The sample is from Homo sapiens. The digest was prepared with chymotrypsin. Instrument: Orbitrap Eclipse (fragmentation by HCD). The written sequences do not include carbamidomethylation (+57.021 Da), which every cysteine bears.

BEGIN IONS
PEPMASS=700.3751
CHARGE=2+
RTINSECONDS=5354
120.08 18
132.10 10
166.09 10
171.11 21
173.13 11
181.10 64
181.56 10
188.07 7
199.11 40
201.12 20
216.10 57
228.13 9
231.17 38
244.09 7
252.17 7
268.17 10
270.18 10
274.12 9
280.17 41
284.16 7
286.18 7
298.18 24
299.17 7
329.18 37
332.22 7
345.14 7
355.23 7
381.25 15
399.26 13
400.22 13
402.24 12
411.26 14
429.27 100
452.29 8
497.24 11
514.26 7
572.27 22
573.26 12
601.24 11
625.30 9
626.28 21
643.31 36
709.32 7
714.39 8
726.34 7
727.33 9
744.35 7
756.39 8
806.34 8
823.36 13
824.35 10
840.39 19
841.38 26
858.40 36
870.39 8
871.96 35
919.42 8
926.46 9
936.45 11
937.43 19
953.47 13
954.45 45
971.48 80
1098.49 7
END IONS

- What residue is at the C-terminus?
  Residue: leucine or isoleucine (L/I).

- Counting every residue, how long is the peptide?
  13 amino acid residues.

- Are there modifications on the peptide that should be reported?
  None to report.

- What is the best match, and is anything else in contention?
  TNLANETNIPTVL
Chance of being right: 99%

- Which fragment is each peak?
  132.10 [y1], 231.17 [y2], 332.22 [y3], 429.27 [y4], 216.10 [b2], 329.18 [b3], 400.22 [b4], 514.26 [b5], 643.31 [b6], 744.35 [b7], 858.40 [b8], 971.48 [b9], 411.26 [y4-H2O], 497.24 [b5-NH3], 625.30 [b6-H2O], 626.28 [b6-NH3], 726.34 [b7-H2O], 727.33 [b7-NH3], 840.39 [b8-H2O], 841.38 [b8-NH3], 953.47 [b9-H2O], 954.45 [b9-NH3], 171.11 [PT-CO internal], 173.13 [TV-CO internal], 181.10 [PT-H2O internal], 199.11 [PT internal], 201.12 [TV internal], 228.13 [NL internal], 244.09 [NE internal], 280.17 [PTV-H2O internal], 298.18 [PTV internal], 299.17 [NLA internal], 345.14 [NET internal]

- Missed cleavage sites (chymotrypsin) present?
  1 left uncut: after L3.

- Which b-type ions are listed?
  b2, b3, b4, b5, b6, b7, b8 and b9.

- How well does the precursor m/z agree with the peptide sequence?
  The calculated value is m/z 700.3750, and the resulting error is +0.1 ppm.

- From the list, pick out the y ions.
  y1, y2, y3 and y4.